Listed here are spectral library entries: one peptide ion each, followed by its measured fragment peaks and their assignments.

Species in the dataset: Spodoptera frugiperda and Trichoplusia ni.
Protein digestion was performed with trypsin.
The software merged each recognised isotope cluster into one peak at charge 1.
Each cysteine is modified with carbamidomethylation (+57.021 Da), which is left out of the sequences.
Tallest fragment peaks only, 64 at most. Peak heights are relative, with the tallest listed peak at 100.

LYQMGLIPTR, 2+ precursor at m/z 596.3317
mz[110.072] = 36,
mz[120.081] = 59,
mz[129.066] = 5,
mz[129.103] = 42,
mz[130.087] = 7,
mz[136.076] = 100 imm Y,
mz[147.113] = 11,
mz[156.077] = 5,
mz[157.097] = 10,
mz[158.092] = 5 y1-NH3,
mz[159.113] = 6,
mz[167.082] = 7,
mz[173.129] = 19,
mz[175.119] = 45 y1,
mz[181.097] = 10 internal-PT-H2O,
mz[183.150] = 6 internal-IP-CO,
mz[184.108] = 7,
mz[187.144] = 14,
mz[197.129] = 6,
mz[199.108] = 5 internal-PT,
mz[199.181] = 8 internal-LI-CO,
mz[201.123] = 13,
mz[211.144] = 5 internal-IP,
mz[214.101] = 6,
mz[215.139] = 11,
mz[227.175] = 5 internal-LI,
mz[232.112] = 5,
mz[233.165] = 13,
mz[243.134] = 6,
mz[244.093] = 5,
mz[249.160] = 63 a2,
mz[258.141] = 13,
mz[277.155] = 22 b2,
mz[292.130] = 21 internal-YQ,
mz[302.152] = 10 internal-MGL,
mz[311.182] = 5,
mz[322.186] = 5,
mz[356.193] = 31 y3-NH3,
mz[373.220] = 72 y3,
mz[385.192] = 13,
mz[391.194] = 6,
mz[405.214] = 14 b3,
mz[413.185] = 9,
mz[435.272] = 8,
mz[438.272] = 11,
mz[486.304] = 27 y4,
mz[599.389] = 11 y5,
mz[656.410] = 82 y6,
mz[664.341] = 7,
mz[708.382] = 17,
mz[751.389] = 5,
mz[787.450] = 74 y7,
mz[793.384] = 16,
mz[897.499] = 31 y8-H2O,
mz[898.484] = 22 b8-H2O,
mz[904.412] = 5,
mz[915.508] = 50 y8,
mz[919.479] = 12,
mz[922.426] = 15,
mz[992.531] = 6,
mz[1006.505] = 5,
mz[1035.509] = 10,
mz[1078.578] = 8 y9,
mz[1095.498] = 8
Confidence: secure, 99%